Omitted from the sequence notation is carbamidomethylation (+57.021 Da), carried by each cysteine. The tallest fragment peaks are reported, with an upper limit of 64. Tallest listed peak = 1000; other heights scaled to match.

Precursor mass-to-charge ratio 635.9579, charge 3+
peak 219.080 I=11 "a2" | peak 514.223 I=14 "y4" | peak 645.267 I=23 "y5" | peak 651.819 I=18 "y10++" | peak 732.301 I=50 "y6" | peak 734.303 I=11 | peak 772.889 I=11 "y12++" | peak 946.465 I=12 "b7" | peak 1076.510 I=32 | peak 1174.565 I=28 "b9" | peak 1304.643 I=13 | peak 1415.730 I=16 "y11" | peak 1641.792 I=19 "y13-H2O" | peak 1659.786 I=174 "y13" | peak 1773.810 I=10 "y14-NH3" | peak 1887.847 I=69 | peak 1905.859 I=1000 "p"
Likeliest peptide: DMDELKK[+86.0368]EVSMDDHK, tentative or DMDELK[+86.0368]KEVSMDDHK, tentative
Protein's organism: Mus musculus
Precursor neutral mass: 1904.852 Da

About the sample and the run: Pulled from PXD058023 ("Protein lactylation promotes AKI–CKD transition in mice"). Source species: Mus musculus. Sample details: material: kidney. The peptides come from proteins digested with trypsin. Acquired on timsTOF Pro. Fragments with a clear isotope pattern were recalculated as singly charged ions.